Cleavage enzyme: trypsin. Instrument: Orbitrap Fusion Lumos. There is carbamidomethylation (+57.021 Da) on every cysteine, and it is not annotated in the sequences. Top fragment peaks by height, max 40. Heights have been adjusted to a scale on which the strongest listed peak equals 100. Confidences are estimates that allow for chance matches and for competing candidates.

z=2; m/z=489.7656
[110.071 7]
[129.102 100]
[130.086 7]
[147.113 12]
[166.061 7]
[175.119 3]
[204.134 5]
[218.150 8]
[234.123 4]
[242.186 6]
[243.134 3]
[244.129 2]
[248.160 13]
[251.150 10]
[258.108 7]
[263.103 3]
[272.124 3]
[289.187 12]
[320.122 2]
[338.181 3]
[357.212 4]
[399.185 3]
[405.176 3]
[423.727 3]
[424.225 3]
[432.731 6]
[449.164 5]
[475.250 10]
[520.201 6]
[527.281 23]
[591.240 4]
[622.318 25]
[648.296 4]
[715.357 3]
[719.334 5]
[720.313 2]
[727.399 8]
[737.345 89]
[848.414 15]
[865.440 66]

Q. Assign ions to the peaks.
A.
y1-H2O 129.102
y1-NH3 130.086
y1 147.113
y2 218.150
b2 242.186
b4-NH3++ 244.129
int(GEA) 258.108
int(DF) 263.103
int(EAA) 272.124
y3 289.187
int(DFG) 320.122
b3 357.212
int(FGEA) 405.176
int(DFGE) 449.164
y5 475.250
y6 622.318
y7-H2O 719.334
y7-NH3 720.313
y7 737.345
y8-NH3 848.414
y8 865.440

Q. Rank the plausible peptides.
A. IKDFGEAAK
How sure: confident

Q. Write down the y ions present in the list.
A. y1, y2, y3, y5, y6, y7 and y8.

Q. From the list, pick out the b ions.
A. b2 and b3.